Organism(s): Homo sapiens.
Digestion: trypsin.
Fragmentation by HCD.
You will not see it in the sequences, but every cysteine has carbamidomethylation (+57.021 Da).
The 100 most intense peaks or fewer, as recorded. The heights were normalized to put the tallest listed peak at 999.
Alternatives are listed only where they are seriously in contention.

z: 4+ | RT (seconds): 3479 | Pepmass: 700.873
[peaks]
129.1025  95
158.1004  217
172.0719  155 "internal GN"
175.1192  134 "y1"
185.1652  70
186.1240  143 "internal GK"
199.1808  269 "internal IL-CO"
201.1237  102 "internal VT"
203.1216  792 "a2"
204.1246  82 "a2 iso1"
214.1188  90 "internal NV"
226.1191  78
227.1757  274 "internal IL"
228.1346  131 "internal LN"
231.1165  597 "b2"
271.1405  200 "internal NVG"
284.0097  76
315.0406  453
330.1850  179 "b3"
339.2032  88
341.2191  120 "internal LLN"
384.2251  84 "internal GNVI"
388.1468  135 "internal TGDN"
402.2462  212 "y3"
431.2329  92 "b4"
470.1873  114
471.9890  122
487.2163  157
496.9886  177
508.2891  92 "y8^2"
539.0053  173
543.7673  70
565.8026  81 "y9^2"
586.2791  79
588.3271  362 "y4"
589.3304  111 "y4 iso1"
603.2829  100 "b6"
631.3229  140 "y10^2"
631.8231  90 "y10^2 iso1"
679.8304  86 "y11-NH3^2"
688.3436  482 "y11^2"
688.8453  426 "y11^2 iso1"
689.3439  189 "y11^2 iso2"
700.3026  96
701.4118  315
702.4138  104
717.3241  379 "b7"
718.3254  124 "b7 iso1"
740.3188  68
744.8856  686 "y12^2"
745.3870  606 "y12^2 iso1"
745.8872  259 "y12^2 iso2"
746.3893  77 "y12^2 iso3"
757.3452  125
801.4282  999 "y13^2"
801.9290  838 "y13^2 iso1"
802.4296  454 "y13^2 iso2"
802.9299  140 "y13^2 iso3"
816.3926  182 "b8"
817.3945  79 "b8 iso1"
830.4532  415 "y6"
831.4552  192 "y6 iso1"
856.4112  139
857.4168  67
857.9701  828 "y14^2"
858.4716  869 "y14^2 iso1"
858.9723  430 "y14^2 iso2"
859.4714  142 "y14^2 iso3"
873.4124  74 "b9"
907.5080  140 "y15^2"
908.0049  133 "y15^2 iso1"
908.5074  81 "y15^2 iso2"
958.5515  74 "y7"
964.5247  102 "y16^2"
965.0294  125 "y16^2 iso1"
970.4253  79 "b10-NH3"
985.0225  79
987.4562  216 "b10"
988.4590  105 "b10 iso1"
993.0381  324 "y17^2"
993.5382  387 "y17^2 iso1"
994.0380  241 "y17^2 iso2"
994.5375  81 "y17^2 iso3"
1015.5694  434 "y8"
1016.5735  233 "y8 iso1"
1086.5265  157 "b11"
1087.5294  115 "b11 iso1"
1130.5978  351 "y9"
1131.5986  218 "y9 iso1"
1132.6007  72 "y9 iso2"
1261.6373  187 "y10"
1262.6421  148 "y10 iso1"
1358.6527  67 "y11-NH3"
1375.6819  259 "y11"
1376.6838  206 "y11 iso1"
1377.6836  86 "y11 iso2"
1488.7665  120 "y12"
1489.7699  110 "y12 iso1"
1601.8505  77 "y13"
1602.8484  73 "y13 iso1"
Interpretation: MVVTGDNVGNVILLNMDGKELWNLR
Reliability: strong
Modifications: none | Elemental formula: C122H202N34O37S2 | Calculated mass: 2799.4412 Da | Share of listed intensity explained: 86% | Species: Homo sapiens | Observed mass: 2799.463 Da | Residues the ladder does not order: M1-V2, G5-D6, E20-L21, N23-L24